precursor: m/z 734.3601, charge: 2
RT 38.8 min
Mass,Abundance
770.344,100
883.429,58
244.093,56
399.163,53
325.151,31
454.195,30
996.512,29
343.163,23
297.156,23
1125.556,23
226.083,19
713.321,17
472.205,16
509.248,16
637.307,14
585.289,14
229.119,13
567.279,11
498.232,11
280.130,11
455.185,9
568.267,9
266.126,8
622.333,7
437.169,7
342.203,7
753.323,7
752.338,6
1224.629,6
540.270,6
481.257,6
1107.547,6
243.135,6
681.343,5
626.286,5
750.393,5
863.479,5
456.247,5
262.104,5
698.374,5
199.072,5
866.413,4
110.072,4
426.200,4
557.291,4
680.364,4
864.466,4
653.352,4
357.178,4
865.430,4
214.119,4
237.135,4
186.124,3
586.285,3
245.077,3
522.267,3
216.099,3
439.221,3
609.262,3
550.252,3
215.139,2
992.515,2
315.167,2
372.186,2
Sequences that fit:
- ENVELLGSQVHQD | confident, 99%
Modified residues: none
Theoretical neutral mass: 1466.7001 Da
Precursor error: +3.8 ppm
Intensity explained: 80%
Cleavages seen: 10 of 12
Observed mass: 1466.706 Da
Annotation: 262.10 -> y2+, 399.16 -> y3+, 498.23 -> y4+, 626.29 -> y5+, 713.32 -> y6+, 770.34 -> y7+, 883.43 -> y8+, 996.51 -> y9+, 1125.56 -> y10+, 1224.63 -> y11+, 244.09 -> b2+, 343.16 -> b3+, 472.21 -> b4+, 585.29 -> b5+, 698.37 -> b6+, 245.08 -> y2-NH3+, 609.26 -> y5-NH3+, 752.34 -> y7-H2O+, 753.32 -> y7-NH3+, 1107.55 -> y10-H2O+, 226.08 -> b2-H2O+, 325.15 -> b3-H2O+, 454.20 -> b4-H2O+, 567.28 -> b5-H2O+, 568.27 -> b5-NH3+, 680.36 -> b6-H2O+, 681.34 -> b6-NH3+, 216.10 -> a2+, 315.17 -> a3+, 557.29 -> a5+, 186.12 -> int NV-CO, 214.12 -> int NV, 215.14 -> int EL-CO, 229.12 -> int VE, 237.14 -> int VH, 243.14 -> int EL, 266.13 -> int HQ, 342.20 -> int VEL, 372.19 -> int GSQV, 456.25 -> int NVEL, 110.07 -> imm. H

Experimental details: Species sampled: Homo sapiens. The data were collected using HCD fragmentation.